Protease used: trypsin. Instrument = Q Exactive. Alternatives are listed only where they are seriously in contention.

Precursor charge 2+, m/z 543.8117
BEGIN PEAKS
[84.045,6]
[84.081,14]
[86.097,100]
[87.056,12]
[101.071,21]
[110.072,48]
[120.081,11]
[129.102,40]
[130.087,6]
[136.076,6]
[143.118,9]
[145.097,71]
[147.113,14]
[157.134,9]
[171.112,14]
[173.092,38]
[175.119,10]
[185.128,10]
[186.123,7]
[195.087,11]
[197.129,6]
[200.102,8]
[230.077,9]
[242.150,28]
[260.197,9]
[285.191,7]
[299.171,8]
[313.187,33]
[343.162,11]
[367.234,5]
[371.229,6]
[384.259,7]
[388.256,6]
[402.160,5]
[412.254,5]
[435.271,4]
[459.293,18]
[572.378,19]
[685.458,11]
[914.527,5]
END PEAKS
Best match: TANDLLAQIK - 99%
Calculated monoisotopic mass: 1085.6081 Da
Backbone bonds with an ion: 7 of 9
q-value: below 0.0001
Neutral mass: 1085.609 Da
Residues the ladder does not order: T1-A2, N3-D4
Labelled peaks: [(86.097, "L/I immonium"), (145.097, "a2"), (129.102, "y1-H2O"), (173.092, "b2"), (313.187, "internal LAQ"), (242.150, "internal QI"), (101.071, "Q immonium"), (572.378, "y5"), (459.293, "y4"), (147.113, "y1"), (84.081, "K-NH3 immonium"), (87.056, "N immonium"), (343.162, "internal NDL"), (685.458, "y6"), (185.128, "internal LA"), (157.134, "internal LA-CO"), (230.077, "internal ND"), (260.197, "y2"), (200.102, "internal AQ"), (130.087, "y1-NH3"), (84.045, "Q-NH3 immonium"), (371.229, "y3-NH3"), (388.256, "y3"), (402.160, "b4"), (914.527, "y8")]